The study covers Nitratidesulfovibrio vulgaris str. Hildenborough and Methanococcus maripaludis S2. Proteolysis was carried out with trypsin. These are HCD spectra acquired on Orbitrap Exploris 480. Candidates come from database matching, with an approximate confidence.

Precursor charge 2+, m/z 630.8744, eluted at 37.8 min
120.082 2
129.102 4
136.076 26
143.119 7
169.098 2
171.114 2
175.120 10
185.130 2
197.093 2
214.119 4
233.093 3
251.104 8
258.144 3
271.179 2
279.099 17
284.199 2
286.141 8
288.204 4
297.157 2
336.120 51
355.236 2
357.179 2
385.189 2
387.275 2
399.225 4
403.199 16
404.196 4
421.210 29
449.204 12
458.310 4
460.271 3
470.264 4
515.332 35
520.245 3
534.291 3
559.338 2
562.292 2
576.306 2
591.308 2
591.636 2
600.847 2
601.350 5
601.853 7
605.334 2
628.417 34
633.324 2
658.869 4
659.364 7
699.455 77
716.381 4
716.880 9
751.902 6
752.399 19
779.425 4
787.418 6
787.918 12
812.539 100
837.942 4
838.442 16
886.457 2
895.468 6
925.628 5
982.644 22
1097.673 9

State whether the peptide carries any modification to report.
No, none.

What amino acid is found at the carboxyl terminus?
The residue is arginine (R).

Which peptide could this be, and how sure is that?
YDGIIALGAVIR
Assignment confidence: 99%

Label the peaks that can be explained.
175.120  y1
288.204  y2
387.275  y3
458.310  y4
515.332  y5
628.417  y6
699.455  y7
812.539  y8
925.628  y9
982.644  y10
1097.673  y11
279.099  b2
336.120  b3
449.204  b4
562.292  b5
633.324  b6
271.179  y2-NH3
251.104  a2
421.210  a4
534.291  a5
605.334  a6
143.119  GI-CO internal
171.114  GI internal
185.130  IA internal
284.199  GII internal
286.141  DGI internal
355.236  GIIA internal
399.225  DGII internal
136.076  imm(Y)